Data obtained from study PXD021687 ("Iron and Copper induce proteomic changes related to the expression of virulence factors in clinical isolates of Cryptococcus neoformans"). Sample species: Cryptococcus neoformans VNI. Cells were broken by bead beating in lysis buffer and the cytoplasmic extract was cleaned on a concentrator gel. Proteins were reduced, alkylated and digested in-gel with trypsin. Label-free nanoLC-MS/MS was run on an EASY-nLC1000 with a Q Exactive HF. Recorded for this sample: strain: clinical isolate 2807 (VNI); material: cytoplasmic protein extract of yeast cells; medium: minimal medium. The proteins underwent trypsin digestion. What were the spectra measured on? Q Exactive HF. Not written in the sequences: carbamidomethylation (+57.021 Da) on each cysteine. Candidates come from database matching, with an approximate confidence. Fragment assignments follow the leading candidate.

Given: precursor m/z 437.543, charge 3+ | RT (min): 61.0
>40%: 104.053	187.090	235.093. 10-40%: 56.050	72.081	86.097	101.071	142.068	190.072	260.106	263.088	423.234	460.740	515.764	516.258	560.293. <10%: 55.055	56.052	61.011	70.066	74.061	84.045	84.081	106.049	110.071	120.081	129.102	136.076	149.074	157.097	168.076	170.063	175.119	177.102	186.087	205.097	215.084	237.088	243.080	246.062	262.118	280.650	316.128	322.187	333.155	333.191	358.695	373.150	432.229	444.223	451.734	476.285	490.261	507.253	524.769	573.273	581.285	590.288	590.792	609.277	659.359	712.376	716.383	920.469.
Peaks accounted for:
175.119,y1 +R
322.187,y2 +F
423.234,y3 +T
560.293,y4 +H
280.650,y4²⁺
659.359,y5 +V
716.383,y6 +G
358.695,y6²⁺
432.229,y7²⁺ +F
920.469,y8 +G
460.740,y8²⁺
524.769,y9²⁺ +Q
590.288,y10²⁺ +M
263.088,b2 +MM
451.734,y8-H2O²⁺
515.764,y9-H2O²⁺
516.258,y9-NH3²⁺
581.285,y10-H2O²⁺
235.093,a2
129.102,int. GV-CO
157.097,int. GV
177.102,int. GF-CO
186.087,int. QG
205.097,int. GF
260.106,int. MQ
262.118,int. GFG
333.155,int. QGF
72.081,imm(V)
74.061,imm(T)
84.045,imm(Q-NH3)
101.071,imm(Q)
104.053,imm(M)
110.071,imm(H)
120.081,imm(F)
590.792,y10²⁺ M+1
Assignment: MMQGFGVHTFR
Confidence: 0.99
Modifications: none
Elemental formula: C58H87N17O14S2
Calculated monoisotopic mass: 1309.6060 Da
Bond coverage: 10 of 10
Measured neutral mass: 1309.607 Da
Stretches of unproven order: none